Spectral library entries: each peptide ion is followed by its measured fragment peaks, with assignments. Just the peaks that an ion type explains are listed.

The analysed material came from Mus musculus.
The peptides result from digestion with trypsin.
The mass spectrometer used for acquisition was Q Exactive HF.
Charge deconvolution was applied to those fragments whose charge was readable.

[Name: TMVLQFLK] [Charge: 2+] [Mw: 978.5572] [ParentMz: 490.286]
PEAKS
[147.113, 20] <y1>
[185.165, 4] <int(VL-CO)>
[205.100, 90] <a2>
[213.159, 3] <int(VL)>
[233.095, 45] <b2>
[242.150, 6] <int(LQ)>
[260.197, 6] <y2>
[332.163, 4] <b3>
[341.218, 17] <int(VLQ)>
[389.218, 21] <int(LQF)>
[407.265, 17] <y3>
[488.287, 12] <int(VLQF)>
[518.298, 4] <y4-NH3>
[535.324, 8] <y4>
[648.409, 53] <y5>
[747.476, 100] <y6>
Confidence: secure, 99%

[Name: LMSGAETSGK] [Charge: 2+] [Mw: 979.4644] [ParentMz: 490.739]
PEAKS
[147.113, 4] <y1>
[204.135, 2] <y2>
[217.137, 46] <a2>
[245.132, 7] <b2>
[291.166, 7] <y3>
[392.214, 5] <y4>
[481.730, 2] <precursor-H2O²⁺>
[521.259, 2] <y5>
[592.296, 2] <y6>
[649.317, 9] <y7>
[736.349, 100] <y8>
[849.382, 2] <y9-H2O>
[867.388, 21] <y9>
Confidence: secure, 99%